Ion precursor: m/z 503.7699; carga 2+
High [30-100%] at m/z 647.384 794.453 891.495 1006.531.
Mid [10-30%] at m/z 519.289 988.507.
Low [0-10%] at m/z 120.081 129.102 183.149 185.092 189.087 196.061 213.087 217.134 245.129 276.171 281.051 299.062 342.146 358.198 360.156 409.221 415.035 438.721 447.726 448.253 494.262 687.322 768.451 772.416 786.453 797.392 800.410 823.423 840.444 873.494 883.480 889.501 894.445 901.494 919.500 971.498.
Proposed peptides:
- DPFKARVSS - 99%
Molecular formula: C44H71N13O14
Error: +0.9 ppm
Bond coverage: 6 of 8
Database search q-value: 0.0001
Protein: Zyxin (ZYX, Q15942)
Location: 162-170
Species: Homo sapiens
Observed mass: 1005.525 Da
Annotation: 120.081 -> immonium F | 185.092 -> a_2 | 213.087 -> b_2 | 217.134 -> internal PF-CO | 245.129 -> internal PF | 276.171 -> internal FK | 342.146 -> b_3-H2O | 358.198 -> b_6²⁺ | 360.156 -> b_3 | 448.253 -> y_4 | 519.289 -> y_5 | 647.384 -> y_6 | 794.453 -> y_7 | 873.494 -> y_8-H2O | 883.480 -> b_8-H2O | 901.494 -> b_8 | 1006.531 -> precursor

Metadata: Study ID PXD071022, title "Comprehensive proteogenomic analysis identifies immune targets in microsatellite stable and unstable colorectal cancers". Sample origin: Homo sapiens. Recorded for this sample: material: primary tumor tissue (colon); clinical group: colorectal adenocarcinoma; extract: HLA class I peptides (W6/32 immunoprecipitation). The workflow contained no protease digestion step. Instrument | Orbitrap Ascend.